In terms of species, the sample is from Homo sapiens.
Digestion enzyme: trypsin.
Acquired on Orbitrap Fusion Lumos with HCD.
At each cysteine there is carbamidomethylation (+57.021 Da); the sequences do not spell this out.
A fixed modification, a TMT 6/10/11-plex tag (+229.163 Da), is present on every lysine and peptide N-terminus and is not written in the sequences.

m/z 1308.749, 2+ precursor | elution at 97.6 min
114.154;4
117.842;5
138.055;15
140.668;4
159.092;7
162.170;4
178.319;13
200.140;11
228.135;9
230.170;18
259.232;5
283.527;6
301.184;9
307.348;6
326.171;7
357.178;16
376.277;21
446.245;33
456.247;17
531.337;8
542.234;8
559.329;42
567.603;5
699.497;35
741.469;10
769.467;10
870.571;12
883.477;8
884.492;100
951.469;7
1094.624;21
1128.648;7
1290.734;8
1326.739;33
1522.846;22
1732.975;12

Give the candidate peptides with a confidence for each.
- SELPLDPLPVPTEEGNPLLK (confidence 99%)

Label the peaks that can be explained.
whole tag = 230.170; PLD internal = 326.171; y1 = 376.277; b2 = 446.245; a3 = 531.337; b3 = 559.329; y4 = 699.497; a5 = 741.469; b5 = 769.467; y6 = 870.571; b6 = 884.492; b8 = 1094.624; y8 = 1128.648; b10 = 1290.734; y10 = 1326.739; y12 = 1522.846

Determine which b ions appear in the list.
b2, b3, b5, b6, b8 and b10.

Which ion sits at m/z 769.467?
The identity of the m/z 769.467 peak is b5: the first 5 residues (SELPL), charge 1+.

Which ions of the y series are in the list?
y1, y4, y6, y8, y10 and y12.

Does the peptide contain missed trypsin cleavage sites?
Missed cleavages: none.